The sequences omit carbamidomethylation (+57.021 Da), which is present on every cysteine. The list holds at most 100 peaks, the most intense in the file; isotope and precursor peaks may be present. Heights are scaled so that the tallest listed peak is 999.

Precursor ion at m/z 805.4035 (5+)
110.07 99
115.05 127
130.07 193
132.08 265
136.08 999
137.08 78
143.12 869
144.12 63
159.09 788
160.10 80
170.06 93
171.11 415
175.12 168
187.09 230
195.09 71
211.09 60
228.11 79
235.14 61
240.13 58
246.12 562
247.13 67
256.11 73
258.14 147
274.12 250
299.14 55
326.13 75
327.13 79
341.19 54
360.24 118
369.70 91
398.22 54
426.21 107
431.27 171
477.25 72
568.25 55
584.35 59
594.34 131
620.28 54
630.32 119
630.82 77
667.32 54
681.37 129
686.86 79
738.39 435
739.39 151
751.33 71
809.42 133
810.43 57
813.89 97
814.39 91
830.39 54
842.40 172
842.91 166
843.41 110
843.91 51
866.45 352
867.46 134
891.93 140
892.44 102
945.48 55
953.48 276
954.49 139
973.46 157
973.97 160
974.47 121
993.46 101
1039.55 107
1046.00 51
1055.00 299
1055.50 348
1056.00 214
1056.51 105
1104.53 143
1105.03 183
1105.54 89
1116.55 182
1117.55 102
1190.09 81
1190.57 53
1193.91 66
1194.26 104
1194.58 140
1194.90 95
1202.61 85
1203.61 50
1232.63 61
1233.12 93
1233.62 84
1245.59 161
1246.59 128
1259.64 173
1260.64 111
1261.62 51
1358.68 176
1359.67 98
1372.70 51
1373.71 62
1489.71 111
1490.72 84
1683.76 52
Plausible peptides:
1) GLSWGGSLIRPEATGYGLVYYVGHMLEYSGAGSYAGKR (confidence 99%)
Modified residues: none | Cleavages seen: 22 of 37 | Protein's organism: Neurospora crassa | Neutral mass: 4021.981 Da | Order taken from the database: G1-L2, G5-L18, G36-K37
Annotation: immonium H = 110.07, GG internal = 115.05, immonium Y = 136.08, immonium Y M+1 = 137.08, a2 = 143.12, a2 M+1 = 144.12, immonium W = 159.09, immonium W M+1 = 160.10, b2 = 171.11, y1 = 175.12, GH internal = 195.09, b3-H2O = 240.13, SW-CO internal = 246.12, SW-CO internal M+1 = 247.13, SW-H2O internal = 256.11, b3 = 258.14, SW internal = 274.12, YY-CO internal = 299.14, GHM internal = 326.13, YY internal = 327.13, y6²⁺ = 341.19, y3 = 360.24, y7²⁺ = 369.70, b4-H2O = 426.21, y4 = 431.27, y10²⁺ = 477.25, y5 = 594.34, y6 = 681.37, y7 = 738.39, y7 M+1 = 739.39, y8 = 809.42, y8 M+1 = 810.43, y15²⁺ = 813.89, y15²⁺ M+1 = 814.39, y16²⁺ = 842.40, y9 = 866.45, y9 M+1 = 867.46, y17²⁺ = 891.93, y17²⁺ M+1 = 892.44, y10 = 953.48, y10 M+1 = 954.49, y18²⁺ = 973.46, y18²⁺ M+1 = 973.97, y18²⁺ M+2 = 974.47, b20²⁺ = 1039.55, y19-H2O²⁺ = 1046.00, y19²⁺ = 1055.00, y19²⁺ M+1 = 1055.50, y19²⁺ M+2 = 1056.00, y19²⁺ M+3 = 1056.51, y20²⁺ = 1104.53, y20²⁺ M+1 = 1105.03, y20²⁺ M+2 = 1105.54, y11 = 1116.55, y11 M+1 = 1117.55, y34³⁺ = 1193.91, y34³⁺ M+1 = 1194.26, y34³⁺ M+2 = 1194.58, y12 = 1245.59, y12 M+1 = 1246.59, y13 = 1358.68, y13 M+1 = 1359.67, y14 = 1489.71, y14 M+1 = 1490.72

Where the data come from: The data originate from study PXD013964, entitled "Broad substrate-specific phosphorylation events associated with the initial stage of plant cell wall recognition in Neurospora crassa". Sample from Neurospora crassa. Digestion: trypsin. Mass spectrometer used: Q Exactive.